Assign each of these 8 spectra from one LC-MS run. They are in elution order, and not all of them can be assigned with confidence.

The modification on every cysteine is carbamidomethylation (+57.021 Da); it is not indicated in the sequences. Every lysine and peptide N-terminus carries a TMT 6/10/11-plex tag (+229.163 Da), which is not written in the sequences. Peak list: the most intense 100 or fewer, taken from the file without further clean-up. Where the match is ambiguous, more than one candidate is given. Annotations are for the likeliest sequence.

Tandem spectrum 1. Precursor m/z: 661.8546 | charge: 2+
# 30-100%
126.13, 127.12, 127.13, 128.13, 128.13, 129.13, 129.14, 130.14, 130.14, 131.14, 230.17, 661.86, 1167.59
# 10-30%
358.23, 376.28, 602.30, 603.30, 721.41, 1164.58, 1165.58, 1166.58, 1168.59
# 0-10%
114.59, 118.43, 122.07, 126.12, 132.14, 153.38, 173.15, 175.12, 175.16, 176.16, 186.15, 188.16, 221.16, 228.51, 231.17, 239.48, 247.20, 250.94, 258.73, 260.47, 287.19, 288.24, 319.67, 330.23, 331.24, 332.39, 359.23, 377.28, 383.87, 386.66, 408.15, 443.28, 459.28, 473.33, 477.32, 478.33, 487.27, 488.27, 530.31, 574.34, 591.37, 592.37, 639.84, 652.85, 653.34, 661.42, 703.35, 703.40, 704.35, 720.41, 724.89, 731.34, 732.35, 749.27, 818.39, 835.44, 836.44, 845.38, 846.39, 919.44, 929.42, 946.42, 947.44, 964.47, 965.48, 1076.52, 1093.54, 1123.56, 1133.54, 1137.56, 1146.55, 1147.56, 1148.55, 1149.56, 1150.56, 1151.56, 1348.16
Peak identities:
376.28 → y1
477.32 → y2
591.37 → y3
720.41 → y4
835.44 → y5
358.23 → b1
487.27 → b2
602.30 → b3
731.34 → b4
845.38 → b5
574.34 → y3-17
330.23 → a1
459.28 → a2
703.35 → a4
230.17 → whole tag
126.12 → reporter
126.13 → reporter
127.12 → reporter
127.13 → reporter
128.13 → reporter
128.13 → reporter
129.13 → reporter
129.14 → reporter
130.14 → reporter
130.14 → reporter
131.14 → reporter
132.14 → reporter+i
231.17 → whole tag+i
359.23 → b1+i
377.28 → y1+i
478.33 → y2+i
488.27 → b2+i
592.37 → y3+i
603.30 → b3+i
704.35 → a4+i
721.41 → y4+i
732.35 → b4+i
836.44 → y5+i
846.39 → b5+i
Leading candidate: QEDENTK selected as M+1
Est. probability: 0.99
Protein: Nucleolar protein 12 (NOP12, Q08208)

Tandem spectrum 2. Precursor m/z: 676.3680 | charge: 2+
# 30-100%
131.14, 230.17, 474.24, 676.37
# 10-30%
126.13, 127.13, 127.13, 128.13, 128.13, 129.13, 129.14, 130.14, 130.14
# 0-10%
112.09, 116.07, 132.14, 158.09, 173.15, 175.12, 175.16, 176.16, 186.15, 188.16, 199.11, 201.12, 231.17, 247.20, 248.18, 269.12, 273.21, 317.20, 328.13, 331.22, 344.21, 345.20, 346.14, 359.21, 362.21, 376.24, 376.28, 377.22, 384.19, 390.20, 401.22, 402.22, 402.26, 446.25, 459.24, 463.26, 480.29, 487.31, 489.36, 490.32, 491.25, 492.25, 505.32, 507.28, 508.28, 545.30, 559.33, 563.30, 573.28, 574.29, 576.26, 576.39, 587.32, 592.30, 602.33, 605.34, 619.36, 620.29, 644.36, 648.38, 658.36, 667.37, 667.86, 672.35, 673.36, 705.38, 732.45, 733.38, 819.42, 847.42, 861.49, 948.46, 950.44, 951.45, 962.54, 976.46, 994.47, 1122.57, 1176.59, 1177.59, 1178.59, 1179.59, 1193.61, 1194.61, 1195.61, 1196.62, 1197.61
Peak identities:
376.28 → y1
505.32 → y2
619.36 → y3
732.45 → y4
861.49 → y5
962.54 → y6
390.20 → b1
491.25 → b2
620.29 → b3
733.38 → b4
847.42 → b5
976.46 → b6
487.31 → y2-18
602.33 → y3-17
362.21 → a1
463.26 → a2
592.30 → a3
705.38 → a4
819.42 → a5
948.46 → a6
667.37 → prec-18(2+)
667.86 → prec-17(2+)
676.37 → prec(2+)
230.17 → whole tag
126.13 → reporter
127.13 → reporter
127.13 → reporter
128.13 → reporter
128.13 → reporter
129.13 → reporter
129.14 → reporter
130.14 → reporter
130.14 → reporter
131.14 → reporter
132.14 → reporter+i
231.17 → whole tag+i
492.25 → b2+i
Leading candidate: CTEINEK
Est. probability: 0.99
Protein: Eukaryotic translation initiation factor 2 subunit gamma (GCD11, P32481)

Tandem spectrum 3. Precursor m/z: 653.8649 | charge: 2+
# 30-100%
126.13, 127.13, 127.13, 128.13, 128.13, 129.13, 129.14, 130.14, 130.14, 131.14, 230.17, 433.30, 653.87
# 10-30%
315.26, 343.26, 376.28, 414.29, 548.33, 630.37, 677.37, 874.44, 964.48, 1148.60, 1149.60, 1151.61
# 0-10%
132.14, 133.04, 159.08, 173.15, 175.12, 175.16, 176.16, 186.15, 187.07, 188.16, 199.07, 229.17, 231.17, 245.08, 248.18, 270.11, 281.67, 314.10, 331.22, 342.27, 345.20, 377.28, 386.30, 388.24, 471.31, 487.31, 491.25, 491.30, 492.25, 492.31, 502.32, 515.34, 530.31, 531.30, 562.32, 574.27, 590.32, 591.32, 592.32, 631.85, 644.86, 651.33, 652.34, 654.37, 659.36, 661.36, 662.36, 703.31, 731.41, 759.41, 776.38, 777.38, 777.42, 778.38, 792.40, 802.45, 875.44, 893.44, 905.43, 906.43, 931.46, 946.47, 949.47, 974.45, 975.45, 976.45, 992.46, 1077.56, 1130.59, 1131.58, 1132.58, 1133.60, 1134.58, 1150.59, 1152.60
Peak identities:
376.28 → y1
433.30 → y2
548.33 → y3
677.37 → y4
792.40 → y5
893.44 → y6
964.48 → y7
343.26 → b1
414.29 → b2
515.34 → b3
630.37 → b4
759.41 → b5
874.44 → b6
931.46 → b7
530.31 → y3-18
531.30 → y3-17
659.36 → y4-18
946.47 → y7-18
315.26 → a1
386.30 → a2
731.41 → a5
644.86 → prec-18(2+)
653.87 → prec(2+)
245.08 → int. DE
230.17 → whole tag
126.13 → reporter
127.13 → reporter
127.13 → reporter
128.13 → reporter
128.13 → reporter
129.13 → reporter
129.14 → reporter
130.14 → reporter
130.14 → reporter
131.14 → reporter
132.14 → reporter+i
231.17 → whole tag+i
377.28 → y1+i
654.37 → prec(2+)+i
875.44 → b6+i
Leading candidate: IATDEN[Deamidated]GK
Est. probability: 0.99
Protein: Polyadenylate-binding protein, cytoplasmic and nuclear (PAB1, P04147)

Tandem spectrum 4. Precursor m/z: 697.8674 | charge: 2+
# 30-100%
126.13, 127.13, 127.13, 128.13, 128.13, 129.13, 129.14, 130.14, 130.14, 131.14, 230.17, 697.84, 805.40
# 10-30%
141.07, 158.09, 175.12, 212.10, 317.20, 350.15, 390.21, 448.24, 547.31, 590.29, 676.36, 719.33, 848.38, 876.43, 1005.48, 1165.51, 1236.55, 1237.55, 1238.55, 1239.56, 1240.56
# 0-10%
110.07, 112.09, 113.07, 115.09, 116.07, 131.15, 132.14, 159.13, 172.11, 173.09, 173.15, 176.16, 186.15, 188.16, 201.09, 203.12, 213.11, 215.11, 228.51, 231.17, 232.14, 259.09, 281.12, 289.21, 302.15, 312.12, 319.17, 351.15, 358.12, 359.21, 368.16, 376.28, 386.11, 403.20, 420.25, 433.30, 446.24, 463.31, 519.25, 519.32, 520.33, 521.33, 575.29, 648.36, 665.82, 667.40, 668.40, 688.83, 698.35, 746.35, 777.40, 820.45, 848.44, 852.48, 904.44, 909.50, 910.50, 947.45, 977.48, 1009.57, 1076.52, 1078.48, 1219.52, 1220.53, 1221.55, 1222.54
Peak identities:
376.28 → y1
463.31 → y2
820.45 → y5
317.20 → b1
446.24 → b2
575.29 → b3
746.35 → b5
289.21 → a1
230.17 → whole tag
126.13 → reporter
127.13 → reporter
127.13 → reporter
128.13 → reporter
128.13 → reporter
129.13 → reporter
129.14 → reporter
130.14 → reporter
130.14 → reporter
131.14 → reporter
131.15 → reporter
132.14 → reporter+i
231.17 → whole tag+i
Leading candidate: SEEGNWSK
Est. probability: 0.70
Alternatives: other, 0.30

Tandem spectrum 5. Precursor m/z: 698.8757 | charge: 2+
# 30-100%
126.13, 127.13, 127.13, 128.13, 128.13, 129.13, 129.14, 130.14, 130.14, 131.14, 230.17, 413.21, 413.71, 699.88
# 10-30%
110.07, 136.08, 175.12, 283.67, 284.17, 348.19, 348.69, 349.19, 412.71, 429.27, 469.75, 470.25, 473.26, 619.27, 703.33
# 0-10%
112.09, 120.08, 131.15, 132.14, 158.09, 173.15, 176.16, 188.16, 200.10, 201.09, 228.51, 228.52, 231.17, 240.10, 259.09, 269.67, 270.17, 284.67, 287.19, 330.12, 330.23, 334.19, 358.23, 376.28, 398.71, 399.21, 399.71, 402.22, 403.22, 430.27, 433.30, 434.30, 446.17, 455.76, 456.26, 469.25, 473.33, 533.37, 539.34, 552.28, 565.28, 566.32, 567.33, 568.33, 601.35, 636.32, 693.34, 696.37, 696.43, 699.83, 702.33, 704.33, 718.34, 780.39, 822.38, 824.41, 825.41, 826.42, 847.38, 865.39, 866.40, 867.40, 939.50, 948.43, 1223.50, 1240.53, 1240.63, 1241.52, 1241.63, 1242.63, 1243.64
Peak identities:
376.28 → y1
433.30 → y2
287.19 → b1
402.22 → b2
473.26 → b3
702.33 → b5
865.39 → b6
847.38 → b6-18
136.08 → imm(Y)
230.17 → whole tag
126.13 → reporter
127.13 → reporter
127.13 → reporter
128.13 → reporter
128.13 → reporter
129.13 → reporter
129.14 → reporter
130.14 → reporter
130.14 → reporter
131.14 → reporter
131.15 → reporter
132.14 → reporter+i
231.17 → whole tag+i
403.22 → b2+i
434.30 → y2+i
Leading candidate: GDANDYVGK
Est. probability: 0.90
Protein: Glutamate synthase [NADH] (GLT1, Q12680)

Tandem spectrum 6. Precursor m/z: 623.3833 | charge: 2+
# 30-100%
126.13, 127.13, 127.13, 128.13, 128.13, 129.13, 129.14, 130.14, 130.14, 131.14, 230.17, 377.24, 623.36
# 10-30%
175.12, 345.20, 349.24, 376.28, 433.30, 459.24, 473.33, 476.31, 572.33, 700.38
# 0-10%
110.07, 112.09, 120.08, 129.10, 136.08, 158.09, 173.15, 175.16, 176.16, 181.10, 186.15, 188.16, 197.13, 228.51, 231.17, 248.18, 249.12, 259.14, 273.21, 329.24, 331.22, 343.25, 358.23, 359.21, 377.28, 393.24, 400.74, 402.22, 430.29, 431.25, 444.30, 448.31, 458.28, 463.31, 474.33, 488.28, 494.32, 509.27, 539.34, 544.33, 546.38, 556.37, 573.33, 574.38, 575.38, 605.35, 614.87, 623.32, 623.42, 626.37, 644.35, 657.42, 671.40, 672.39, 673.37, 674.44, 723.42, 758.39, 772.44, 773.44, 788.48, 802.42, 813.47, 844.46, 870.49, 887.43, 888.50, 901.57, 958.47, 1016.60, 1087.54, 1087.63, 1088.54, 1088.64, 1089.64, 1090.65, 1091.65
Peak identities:
376.28 → y1
433.30 → y2
546.38 → y3
674.44 → y4
901.57 → y6
345.20 → b1
459.24 → b2
572.33 → b3
700.38 → b4
813.47 → b5
870.49 → b6
657.42 → y4-17
431.25 → a2
544.33 → a3
672.39 → a4
614.87 → prec-17(2+)
230.17 → whole tag
126.13 → reporter
127.13 → reporter
127.13 → reporter
128.13 → reporter
128.13 → reporter
129.13 → reporter
129.14 → reporter
130.14 → reporter
130.14 → reporter
131.14 → reporter
231.17 → whole tag+i
377.28 → y1+i
573.33 → b3+i
Leading candidate: DNIQIGK
Est. probability: 0.99
Protein: ABC1 family protein YPL109C, mitochondrial (YPL109C, Q02981)

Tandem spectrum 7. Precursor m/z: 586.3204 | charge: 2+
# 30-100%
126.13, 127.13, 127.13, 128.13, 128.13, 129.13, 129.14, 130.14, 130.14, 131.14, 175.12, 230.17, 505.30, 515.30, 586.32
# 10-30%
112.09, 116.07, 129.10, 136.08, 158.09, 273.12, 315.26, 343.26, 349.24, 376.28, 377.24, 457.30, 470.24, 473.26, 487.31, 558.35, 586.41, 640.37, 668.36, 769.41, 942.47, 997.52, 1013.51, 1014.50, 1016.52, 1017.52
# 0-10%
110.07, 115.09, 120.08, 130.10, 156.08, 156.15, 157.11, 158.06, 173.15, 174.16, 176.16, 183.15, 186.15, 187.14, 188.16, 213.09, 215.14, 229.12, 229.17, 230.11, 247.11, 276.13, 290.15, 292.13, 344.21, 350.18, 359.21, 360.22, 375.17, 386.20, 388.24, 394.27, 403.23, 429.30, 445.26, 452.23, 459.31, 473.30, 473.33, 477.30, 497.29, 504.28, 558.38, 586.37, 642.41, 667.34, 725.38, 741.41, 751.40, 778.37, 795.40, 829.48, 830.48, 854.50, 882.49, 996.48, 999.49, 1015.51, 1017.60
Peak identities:
175.12 → y1
290.15 → y2
403.23 → y3
504.28 → y4
667.34 → y5
795.40 → y6
377.24 → b1
505.30 → b2
668.36 → b3
769.41 → b4
882.49 → b5
997.52 → b6
157.11 → y1-18
158.09 → y1-17
273.12 → y2-17
386.20 → y3-17
778.37 → y6-17
751.40 → b4-18
349.24 → a1
477.30 → a2
640.37 → a3
741.41 → a4
854.50 → a5
586.32 → prec(2+)
112.09 → imm(R-17)
120.08 → imm(F)
136.08 → imm(Y)
230.17 → whole tag
126.13 → reporter
127.13 → reporter
127.13 → reporter
128.13 → reporter
128.13 → reporter
129.13 → reporter
129.14 → reporter
130.14 → reporter
130.14 → reporter
131.14 → reporter
Leading candidate: FQYTLDR
Est. probability: 0.99

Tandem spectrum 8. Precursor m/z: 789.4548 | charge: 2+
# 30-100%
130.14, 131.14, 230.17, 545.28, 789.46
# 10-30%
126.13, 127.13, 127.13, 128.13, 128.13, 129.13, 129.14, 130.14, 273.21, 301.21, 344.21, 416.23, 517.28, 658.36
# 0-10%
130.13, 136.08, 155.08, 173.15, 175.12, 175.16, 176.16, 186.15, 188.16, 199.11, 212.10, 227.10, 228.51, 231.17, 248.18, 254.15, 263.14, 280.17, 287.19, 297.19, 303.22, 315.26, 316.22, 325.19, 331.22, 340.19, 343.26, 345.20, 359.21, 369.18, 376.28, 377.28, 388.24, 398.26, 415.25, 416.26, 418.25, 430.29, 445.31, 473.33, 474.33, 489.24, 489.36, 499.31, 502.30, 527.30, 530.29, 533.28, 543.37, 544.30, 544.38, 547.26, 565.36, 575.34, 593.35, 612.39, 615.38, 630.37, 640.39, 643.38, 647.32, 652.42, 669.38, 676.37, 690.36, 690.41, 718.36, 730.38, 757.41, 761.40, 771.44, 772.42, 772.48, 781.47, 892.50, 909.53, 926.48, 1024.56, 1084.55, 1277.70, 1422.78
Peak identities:
376.28 → y1
489.36 → y2
652.42 → y3
781.47 → y4
909.53 → y5
1024.56 → y6
1277.70 → y9
301.21 → b1
398.26 → b2
669.38 → b5
926.48 → b7
892.50 → y5-17
273.21 → a1
789.46 → prec(2+)
136.08 → imm(Y)
230.17 → whole tag
126.13 → reporter
127.13 → reporter
127.13 → reporter
128.13 → reporter
128.13 → reporter
129.13 → reporter
129.14 → reporter
130.13 → reporter
130.14 → reporter
130.14 → reporter
131.14 → reporter
231.17 → whole tag+i
377.28 → y1+i
Leading candidate: APGVDQEYLK
Est. probability: 0.90
Protein: Chromatin-remodeling complex subunit IES6 (IES6, P32617)

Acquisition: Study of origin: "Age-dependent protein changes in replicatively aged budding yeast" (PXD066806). The origin of the sample is Saccharomyces cerevisiae. Conditions of this sample: strain: BY4743 (diploid); material: isolated nuclei. Proteins were digested with trypsin. Acquired on Q Exactive.